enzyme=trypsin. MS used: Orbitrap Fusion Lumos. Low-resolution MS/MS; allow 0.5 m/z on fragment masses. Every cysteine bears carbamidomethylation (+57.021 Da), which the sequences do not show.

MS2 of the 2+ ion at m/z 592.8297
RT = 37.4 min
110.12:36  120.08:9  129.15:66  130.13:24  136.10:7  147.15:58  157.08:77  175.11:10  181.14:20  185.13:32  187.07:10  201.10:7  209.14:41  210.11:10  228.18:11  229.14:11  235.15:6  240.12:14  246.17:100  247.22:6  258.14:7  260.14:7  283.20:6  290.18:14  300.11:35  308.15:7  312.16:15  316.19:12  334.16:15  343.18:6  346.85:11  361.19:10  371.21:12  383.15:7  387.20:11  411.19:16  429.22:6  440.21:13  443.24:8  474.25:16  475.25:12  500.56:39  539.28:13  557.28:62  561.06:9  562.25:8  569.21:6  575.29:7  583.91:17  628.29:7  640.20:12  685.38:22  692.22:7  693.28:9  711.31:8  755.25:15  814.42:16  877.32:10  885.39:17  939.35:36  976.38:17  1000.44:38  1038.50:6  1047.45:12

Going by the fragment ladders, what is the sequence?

Precursor: m/z 592.8297; charge: 2+; neutral mass: 1183.645 Da.

y fragments, read from the C-terminus, starting with one water and one proton (19.018):
y1 147.15: +128.13 = K/Q
y2 246.17: +99.02 = V
y3 361.19: +115.02 = D
y5 557.28: +196.09 = a gap consistent with P + V
y6 685.38: +128.10 = K/Q
y7 814.42: +129.04 = E
y8 885.39: +70.97 = A
y9 1000.44: +115.05 = D
From the last y ion up to MH+: 184.21 = a gap consistent with A + L/I, or P + S

b ions: N-terminus first, starting mass one proton (1.007):
b2 185.13: +184.12 = a gap consistent with A + L/I, or P + S
b3 300.11: +114.98 = D
b4 371.21: +71.10 = A
b6 628.29: +257.08 = a gap consistent with A + W, or C(+57.02) + P, or E + K/Q, or R + T
b 939.35: +311.06 = unidentified residues
b 1038.50: +99.15 = V
From the last b ion to the whole peptide (MH+ - H2O): 128.14 = K/Q

These singly charged ions give only part of the sequence: <184.12>DAE(K/Q)<196.09>DV(K/Q).

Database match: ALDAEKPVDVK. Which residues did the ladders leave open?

The gap of 184.12 is AL, calculated 184.121.
The gap of 196.09 is PV, calculated 196.121.
Whole peptide: calculated 1183.645 Da, measured 1183.645.

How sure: 0.99
Peak identities: y1-H2O+ at 129.15 | y1+ at 147.15 | a2+ at 157.08 | b2+ at 185.13 | y2-H2O+ at 228.18 | y2+ at 246.17 | b3+ at 300.11 | y3+ at 361.19 | b4+ at 371.21 | y4-NH3+ or y8++ at 443.24 | y9++ at 500.56 | y5-H2O+ at 539.28 | y5+ at 557.28 | prec-H2O++ at 583.91 | b6+ at 628.29 | y6+ at 685.38 | y7+ at 814.42 | y8+ at 885.39 | b9+ at 939.35 | y9+ at 1000.44 | b10+ at 1038.50